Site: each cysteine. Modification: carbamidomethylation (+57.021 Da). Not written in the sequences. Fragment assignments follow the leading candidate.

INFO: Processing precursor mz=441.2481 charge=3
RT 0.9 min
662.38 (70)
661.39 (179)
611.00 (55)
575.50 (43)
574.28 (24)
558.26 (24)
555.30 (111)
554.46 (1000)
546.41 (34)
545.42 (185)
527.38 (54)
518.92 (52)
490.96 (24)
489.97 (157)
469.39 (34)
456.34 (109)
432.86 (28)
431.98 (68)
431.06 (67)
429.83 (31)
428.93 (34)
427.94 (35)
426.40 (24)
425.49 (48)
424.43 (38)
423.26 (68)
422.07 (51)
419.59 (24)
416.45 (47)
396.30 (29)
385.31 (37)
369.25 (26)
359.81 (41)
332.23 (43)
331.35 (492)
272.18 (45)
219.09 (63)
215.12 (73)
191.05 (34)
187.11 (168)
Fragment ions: y6^2+ = 359.81 | y7^2+ +L = 416.45 | y8^2+ +F = 489.97 | y9^2+ +E = 554.46 | y10^2+ +L = 611.00 | b2 +TL = 215.12 | y9-H2O^2+ = 545.42 | a2 = 187.11 | y5^2+ or b6^2+ = 331.35 | y5 or b6 = 661.39
Matches: {"TLEFLGHHVIR": 0.99}
Calculated monoisotopic mass: 1320.7303 Da | Error: -5.9 ppm | Matched intensity: 64% | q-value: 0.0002 | Measured neutral mass: 1320.722 Da | Residues the ladder does not order: G6-R11

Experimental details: The peptides come from proteins digested with trypsin. Instrument = LTQ Orbitrap Velos. Expect fragment mass errors of up to 0.5 m/z.